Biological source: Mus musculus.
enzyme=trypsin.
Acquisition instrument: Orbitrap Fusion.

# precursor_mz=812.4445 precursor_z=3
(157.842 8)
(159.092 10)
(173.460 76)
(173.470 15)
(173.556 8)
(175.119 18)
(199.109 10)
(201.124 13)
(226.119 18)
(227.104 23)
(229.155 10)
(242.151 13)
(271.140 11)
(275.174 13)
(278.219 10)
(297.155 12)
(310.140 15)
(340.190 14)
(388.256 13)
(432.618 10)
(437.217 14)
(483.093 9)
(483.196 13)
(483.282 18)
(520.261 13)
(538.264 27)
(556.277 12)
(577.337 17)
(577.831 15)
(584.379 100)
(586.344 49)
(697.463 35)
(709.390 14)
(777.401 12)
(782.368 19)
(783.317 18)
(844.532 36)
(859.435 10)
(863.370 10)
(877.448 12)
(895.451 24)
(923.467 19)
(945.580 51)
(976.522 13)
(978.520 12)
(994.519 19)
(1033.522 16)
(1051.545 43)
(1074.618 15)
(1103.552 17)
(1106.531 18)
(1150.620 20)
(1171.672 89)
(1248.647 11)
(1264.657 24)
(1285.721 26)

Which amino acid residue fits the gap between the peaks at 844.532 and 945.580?
The interval measures 101.048 and matches threonine (T), residue mass 101.048.

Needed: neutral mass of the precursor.
Neutral mass = 3 × (m/z − 1.00728) = 2434.312 Da.

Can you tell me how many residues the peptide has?
Residues: 24.

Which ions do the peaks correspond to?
[(275.17, "y2"), (388.26, "y3"), (584.38, "y5"), (697.46, "y6"), (844.53, "y7"), (945.58, "y8"), (1074.62, "y9"), (1171.67, "y10"), (586.34, "y10++"), (1285.72, "y11"), (226.12, "b3"), (297.16, "b4"), (556.28, "b7"), (782.37, "b9"), (895.45, "b10"), (994.52, "b11"), (1051.55, "b12"), (1150.62, "b13"), (1264.66, "b14"), (577.34, "y10-H2O++"), (577.83, "y10-NH3++"), (437.22, "b6-H2O"), (538.26, "b7-H2O"), (877.45, "b10-H2O"), (976.52, "b11-H2O"), (1033.52, "b12-H2O"), (199.11, "int. TP"), (227.10, "int. PE"), (242.15, "int. LQ"), (271.14, "int. GVN"), (340.19, "int. PEL")]

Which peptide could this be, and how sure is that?
AGPAGTTPELVGVNPETFLPVLQK
Match probability: 0.99